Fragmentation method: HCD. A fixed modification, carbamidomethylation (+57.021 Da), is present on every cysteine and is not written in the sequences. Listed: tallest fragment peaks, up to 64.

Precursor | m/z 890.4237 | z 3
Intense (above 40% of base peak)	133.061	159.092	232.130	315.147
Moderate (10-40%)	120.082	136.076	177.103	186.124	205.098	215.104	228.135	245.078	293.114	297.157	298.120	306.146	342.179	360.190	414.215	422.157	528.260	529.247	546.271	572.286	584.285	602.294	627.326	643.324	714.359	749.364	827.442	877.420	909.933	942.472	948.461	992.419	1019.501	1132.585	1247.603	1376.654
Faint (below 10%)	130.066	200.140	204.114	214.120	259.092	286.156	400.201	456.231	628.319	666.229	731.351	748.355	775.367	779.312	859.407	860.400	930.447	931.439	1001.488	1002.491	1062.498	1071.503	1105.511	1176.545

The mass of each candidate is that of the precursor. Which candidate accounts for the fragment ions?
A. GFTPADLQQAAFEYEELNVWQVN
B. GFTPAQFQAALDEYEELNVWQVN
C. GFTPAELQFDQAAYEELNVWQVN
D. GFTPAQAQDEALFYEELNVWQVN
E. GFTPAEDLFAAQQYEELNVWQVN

Best fit: B

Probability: 0.99
Matched peaks: 120.08 [F immonium] | 133.06 [y1] | 136.08 [Y immonium] | 159.09 [W immonium] | 177.10 [a2] | 200.14 [int. LN-CO] | 205.10 [b2] | 214.12 [y2-H2O] | 215.10 [y2-NH3] | 228.14 [int. LN] | 232.13 [y2] | 245.08 [int. DE] | 259.09 [int. EE] | 286.16 [int. VW] | 293.11 [int. EY] | 297.16 [int. PAQ] | 306.15 [b3] | 315.15 [int. WQ] | 342.18 [y3-H2O] | 360.19 [y3] | 400.20 [int. NVW] | 414.22 [int. VWQ] | 422.16 [int. EYE] | 456.23 [b5-H2O] | 528.26 [y4-H2O] | 529.25 [y4-NH3] | 546.27 [y4] | 572.29 [int. PAQFQ] | 584.29 [b6-H2O] | 602.29 [b6] | 643.32 [int. PAQFQA] | 731.35 [b7-H2O] | 749.36 [b7] | 859.41 [b8-H2O] | 860.40 [b8-NH3] | 877.42 [b8] | 930.45 [b9-H2O] | 931.44 [b9-NH3] | 948.46 [b9] | 1019.50 [b10] | 1132.59 [b11] | 1247.60 [b12] | 1376.65 [b13]